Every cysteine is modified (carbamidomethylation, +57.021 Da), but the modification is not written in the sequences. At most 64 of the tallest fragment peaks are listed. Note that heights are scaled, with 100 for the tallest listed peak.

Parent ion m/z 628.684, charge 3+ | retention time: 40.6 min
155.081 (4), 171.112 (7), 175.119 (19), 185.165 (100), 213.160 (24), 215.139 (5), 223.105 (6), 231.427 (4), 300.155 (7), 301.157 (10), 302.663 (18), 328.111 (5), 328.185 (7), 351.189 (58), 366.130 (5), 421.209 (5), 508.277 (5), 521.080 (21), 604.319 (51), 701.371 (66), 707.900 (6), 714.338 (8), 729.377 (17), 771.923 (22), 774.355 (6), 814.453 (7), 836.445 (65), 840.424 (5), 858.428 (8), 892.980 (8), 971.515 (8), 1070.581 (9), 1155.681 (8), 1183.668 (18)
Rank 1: VIEQTIRETLPPGFQR
How sure: 0.99
PTMs: none | Elemental formula: C84H138N24O25 | Calculated mass: 1883.0265 Da | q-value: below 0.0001 | Source protein: Acetyl-coenzyme A carboxylase carboxyl transferase subunit beta (accD, B8H660) | Protein positions: 253-268 | Species: Caulobacter vibrioides | Neutral mass: 1883.030 Da | Order not shown by the fragments: Q4-T9, P12-Q15
Fragment assignments: y1 +R = 175.12 | y5 = 604.32 | y5++ = 302.66 | y6 +P = 701.37 | y6++ = 351.19 | y7 +L = 814.45 | y13++ = 771.92 | y14++ +E = 836.45 | y15++ +I = 892.98 | b2 +VI = 213.16 | b9 = 1070.58 | b10 +L = 1183.67 | a2 = 185.17 | internal-PG = 155.08 | internal-TI = 215.14

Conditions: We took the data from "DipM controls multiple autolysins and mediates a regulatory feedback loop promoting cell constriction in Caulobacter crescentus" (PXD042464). Biological source: Caulobacter vibrioides. Recorded for this sample: strain: NA1000 derivative; material: cells; extract: anti-FLAG co-immunoprecipitation after formaldehyde crosslinking. Protease for the digest: trypsin. Instrument used: Q Exactive Plus. Fragmentation used: HCD.